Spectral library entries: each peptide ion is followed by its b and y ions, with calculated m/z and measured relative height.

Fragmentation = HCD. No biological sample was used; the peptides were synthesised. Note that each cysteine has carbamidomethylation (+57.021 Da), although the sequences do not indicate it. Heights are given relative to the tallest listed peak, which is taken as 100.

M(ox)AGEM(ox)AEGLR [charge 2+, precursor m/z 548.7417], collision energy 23
* (878.404,100) [y8+]
* (219.080,81) [b2+]
* (545.304,43) [y5+]
* (692.340,37) [y6+]
* (345.224,36) [y3+]
* (474.267,22) [y4+]
* (405.144,22) [b4+]
* (821.382,21) [y7+]
* (175.119,20) [y1+]
* (949.441,17) [y9+]
* (552.179,12) [b5+]
* (439.705,12) [y8++]
* (752.259,12) [b7+]
* (276.101,8) [b3+]
* (623.216,7) [b6+]
* (922.365,7) [b9+]
* (288.203,4) [y2+]
* (346.673,4) [y6++]
* (809.280,2) [b8+]
* (411.195,1) [y7++]

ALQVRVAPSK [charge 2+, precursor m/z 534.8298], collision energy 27
* (738.462,100) [b7+]
* (331.198,99) [y3+]
* (442.769,49) [y8++]
* (147.113,35) [y1+]
* (884.531,30) [y8+]
* (313.187,29) [b3+]
* (922.547,28) [b9+]
* (499.311,26) [y9++]
* (185.128,22) [b2+]
* (756.473,22) [y7+]
* (402.235,13) [y4+]
* (667.425,12) [b6+]
* (657.404,11) [y6+]
* (369.735,10) [b7++]
* (418.261,10) [b8++]
* (568.357,10) [b5+]
* (234.145,10) [y2+]
* (501.303,6) [y5+]
* (334.216,4) [b6++]
* (461.777,2) [b9++]
* (835.515,1) [b8+]
* (412.255,1) [b4+]
* (284.682,1) [b5++]
* (997.615,1) [y9+]

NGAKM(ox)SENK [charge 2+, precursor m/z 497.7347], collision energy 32
* (440.713,100) [y8++]
* (261.156,93) [y2+]
* (147.113,67) [y1+]
* (624.266,58) [y5+]
* (243.109,47) [b3+]
* (172.072,45) [b2+]
* (752.361,39) [y6+]
* (477.230,37) [y4+]
* (734.314,29) [b7+]
* (412.203,18) [y7++]
* (376.684,17) [y6++]
* (823.398,15) [y7+]
* (880.419,14) [y8+]
* (848.357,12) [b8+]
* (518.239,10) [b5+]
* (371.204,8) [b4+]
* (390.198,7) [y3+]
* (605.271,5) [b6+]
* (367.661,3) [b7++]

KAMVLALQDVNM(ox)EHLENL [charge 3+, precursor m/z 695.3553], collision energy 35
* (614.369,100) [b6+]
* (543.332,45) [b5+]
* (727.453,45) [b7+]
* (970.539,32) [b9+]
* (430.248,32) [b4+]
* (132.102,28) [y1+]
* (246.145,20) [y2+]
* (331.180,14) [b3+]
* (200.139,14) [b2+]
* (1015.451,13) [y8+]
* (625.330,13) [y5+]
* (754.373,7) [y6+]
* (313.169,6) [y5++]
* (855.512,5) [b8+]
* (1229.547,4) [y10+]
* (1114.520,4) [y9+]
* (485.773,4) [b9++]
* (364.230,3) [b7++]

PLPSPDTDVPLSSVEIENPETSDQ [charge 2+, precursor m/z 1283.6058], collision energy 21
* (922.452,100) [b9+]
* (676.278,76) [y6+]
* (1644.760,70) [y15+]
* (790.321,58) [y7+]
* (919.364,44) [y8+]
* (1647.848,41) [b16+]
* (1776.890,38) [b17+]
* (1161.491,29) [y10+]
* (1032.448,27) [y9+]
* (1534.764,25) [b15+]
* (1890.933,22) [b18+]
* (1132.589,21) [b11+]
* (1405.721,19) [b14+]
* (1219.620,10) [b12+]
* (450.183,8) [y4+]
* (1347.591,6) [y12+]
* (1306.652,6) [b13+]

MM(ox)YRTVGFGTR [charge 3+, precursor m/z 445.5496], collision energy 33
* (528.783,100) [y9++]
* (537.278,66) [y5+]
* (602.301,50) [y10++]
* (175.119,44) [y1+]
* (333.188,34) [y3+]
* (480.257,16) [y4+]
* (447.251,13) [y8++]
* (737.394,12) [y7+]
* (636.346,11) [y6+]
* (699.295,7) [b5+]
* (350.151,7) [b5++]
* (279.083,5) [b2+]
* (299.627,4) [b4++]
* (276.167,4) [y2+]
* (855.385,3) [b7+]
* (598.248,3) [b4+]
* (240.632,3) [y4++]

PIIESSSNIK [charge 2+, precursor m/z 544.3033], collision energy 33
* (877.463,100) [y8+]
* (211.144,86) [b2+]
* (764.378,44) [y7+]
* (635.336,29) [y6+]
* (990.547,19) [y9+]
* (324.228,13) [b3+]
* (147.113,9) [y1+]
* (548.304,8) [y5+]
* (453.271,6) [b4+]
* (461.272,5) [y4+]
* (374.240,4) [y3+]
* (260.197,4) [y2+]
* (828.410,3) [b8+]
* (540.303,2) [b5+]
* (439.235,1) [y8++]
* (627.335,1) [b6+]
* (941.494,1) [b9+]
* (495.777,1) [y9++]

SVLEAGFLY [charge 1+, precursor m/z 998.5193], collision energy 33
* (187.108,100) [b2+]
* (300.192,96) [b3+]
* (429.234,65) [b4+]
* (557.293,58) [b6+]
* (295.165,54) [y2+]
* (500.271,27) [b5+]
* (704.361,18) [b7+]
* (182.081,8) [y1+]
* (570.292,4) [y5+]
* (817.445,2) [b8+]
* (812.419,1) [y7+]
* (699.335,1) [y6+]
* (499.255,1) [y4+]

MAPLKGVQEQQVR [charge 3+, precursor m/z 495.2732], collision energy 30
* (641.367,100) [y11++]
* (536.299,49) [y9++]
* (943.496,44) [y8+]
* (676.886,27) [y12++]
* (592.841,22) [y10++]
* (203.085,18) [b2+]
* (659.347,17) [y5+]
* (530.305,15) [y4+]
* (787.406,14) [y6+]
* (1071.591,11) [y9+]
* (175.119,10) [y1+]
* (402.246,5) [y3+]

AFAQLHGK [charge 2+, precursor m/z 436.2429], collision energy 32
* (653.373,100) [y6+]
* (219.113,39) [b2+]
* (341.193,39) [y3+]
* (400.724,23) [y7++]
* (454.277,19) [y4+]
* (582.336,19) [y5+]
* (204.134,15) [y2+]
* (147.113,12) [y1+]
* (327.190,11) [y6++]
* (800.441,9) [y7+]
* (290.150,4) [b3+]
* (418.208,3) [b4+]

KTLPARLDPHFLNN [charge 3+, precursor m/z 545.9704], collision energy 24
* (448.272,100) [b8++]
* (754.404,87) [y13++]
* (133.061,66) [y1+]
* (741.368,59) [y6+]
* (695.404,54) [b12++]
* (638.862,40) [b11++]
* (247.104,38) [y2+]
* (703.881,38) [y12++]
* (565.327,34) [b10++]
* (647.339,31) [y11++]
* (752.425,24) [b13++]
* (360.188,14) [y3+]
* (507.256,11) [y4+]
* (895.536,10) [b8+]
* (343.234,6) [b3+]
* (230.150,5) [b2+]

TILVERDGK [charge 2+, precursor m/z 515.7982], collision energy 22
* (816.457,100) [y7+]
* (408.732,68) [y7++]
* (215.139,54) [b2+]
* (827.462,52) [b7+]
* (204.134,50) [y2+]
* (703.373,37) [y6+]
* (604.305,21) [y5+]
* (328.223,21) [b3+]
* (475.262,7) [y4+]
* (465.274,5) [y8++]
* (427.292,4) [b4+]
* (884.484,4) [b8+]
* (556.334,3) [b5+]
* (147.113,2) [y1+]
* (319.161,2) [y3+]
* (712.435,1) [b6+]

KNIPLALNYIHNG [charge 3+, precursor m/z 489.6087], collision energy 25
* (637.403,100) [b6+]
* (717.331,65) [y6+]
* (566.366,39) [b5+]
* (327.141,30) [y3+]
* (440.225,29) [y4+]
* (603.289,23) [y5+]
* (453.282,21) [b4+]
* (356.229,13) [b3+]
* (696.393,12) [b12++]
* (830.416,12) [y7+]
* (750.487,12) [b7+]
* (319.205,11) [b6++]
* (639.372,10) [b11++]
* (556.298,9) [y10++]
* (359.169,8) [y6++]
* (415.711,8) [y7++]
* (302.148,7) [y5++]
* (901.453,6) [y8+]
* (864.530,4) [b8+]
* (375.747,4) [b7++]